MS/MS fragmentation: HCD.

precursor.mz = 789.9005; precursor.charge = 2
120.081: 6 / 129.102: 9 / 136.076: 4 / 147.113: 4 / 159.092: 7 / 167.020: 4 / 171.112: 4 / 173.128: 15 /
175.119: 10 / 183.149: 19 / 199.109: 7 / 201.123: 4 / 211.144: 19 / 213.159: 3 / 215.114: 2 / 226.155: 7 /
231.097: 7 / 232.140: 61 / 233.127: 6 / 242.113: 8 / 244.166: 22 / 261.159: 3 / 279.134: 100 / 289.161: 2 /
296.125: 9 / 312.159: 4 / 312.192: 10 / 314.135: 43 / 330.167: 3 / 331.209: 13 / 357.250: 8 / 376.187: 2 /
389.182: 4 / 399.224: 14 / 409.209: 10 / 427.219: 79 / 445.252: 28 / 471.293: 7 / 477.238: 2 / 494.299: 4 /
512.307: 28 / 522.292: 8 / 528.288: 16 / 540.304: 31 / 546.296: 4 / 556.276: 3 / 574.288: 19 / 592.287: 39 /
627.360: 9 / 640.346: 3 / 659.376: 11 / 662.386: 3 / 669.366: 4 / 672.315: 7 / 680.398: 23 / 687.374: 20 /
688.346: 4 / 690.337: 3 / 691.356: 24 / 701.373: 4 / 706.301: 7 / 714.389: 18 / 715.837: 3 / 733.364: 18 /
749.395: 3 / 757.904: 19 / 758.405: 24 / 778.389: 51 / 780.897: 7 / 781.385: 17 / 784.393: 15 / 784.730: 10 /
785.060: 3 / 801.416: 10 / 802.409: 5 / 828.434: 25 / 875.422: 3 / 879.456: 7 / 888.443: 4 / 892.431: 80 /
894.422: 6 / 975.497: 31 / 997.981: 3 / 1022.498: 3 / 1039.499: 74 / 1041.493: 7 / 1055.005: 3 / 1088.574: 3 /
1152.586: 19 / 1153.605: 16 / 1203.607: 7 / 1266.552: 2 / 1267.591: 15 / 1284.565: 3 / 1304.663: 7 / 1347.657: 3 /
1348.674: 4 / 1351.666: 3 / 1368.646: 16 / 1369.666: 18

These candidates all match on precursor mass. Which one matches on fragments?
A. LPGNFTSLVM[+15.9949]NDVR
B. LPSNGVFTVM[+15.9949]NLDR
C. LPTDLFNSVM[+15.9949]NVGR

Best fit: C
Matched b and y ions by option: 4 for A, 4 for B and 20 for C.

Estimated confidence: 99%
Peaks accounted for: 120.081: imm F | 171.112: internal PT-CO | 175.119: y1 | 183.149: a2 | 199.109: internal PT | 211.144: b2 | 215.114: y2-NH3 | 232.140: y2 | 261.159: internal LF | 296.125: internal PTD-H2O | 312.192: b3 | 314.135: internal PTD | 330.167: internal TDL | 331.209: y3 | 376.187: internal DLF | 399.224: a4 | 409.209: b4-H2O | 427.219: b4 | 445.252: y4 | 477.238: internal TDLF | 512.307: a5 | 522.292: b5-H2O | 528.288: y5-CH4SO | 540.304: b5 | 574.288: internal PTDLF | 592.287: y5 | 627.360: y6-CH4SO | 659.376: a6 | 669.366: b6-H2O | 687.374: b6 | 691.356: y6 | 714.389: y7-CH4SO | 733.364: y13^2 | 757.904: p-CH4SO^2 | 758.405: p-CH4SO^2+i | 778.389: y7 | 780.897: p-H2O^2 | 781.385: p-NH3^2 | 784.393: b7-NH3 | 801.416: b7 | 828.434: y8-CH4SO | 888.443: b8 | 892.431: y8 | 975.497: y9-CH4SO | 1039.499: y9 | 1152.586: y10 | 1203.607: y11-CH4SO | 1304.663: y12-CH4SO | 1347.657: b12 | 1368.646: y12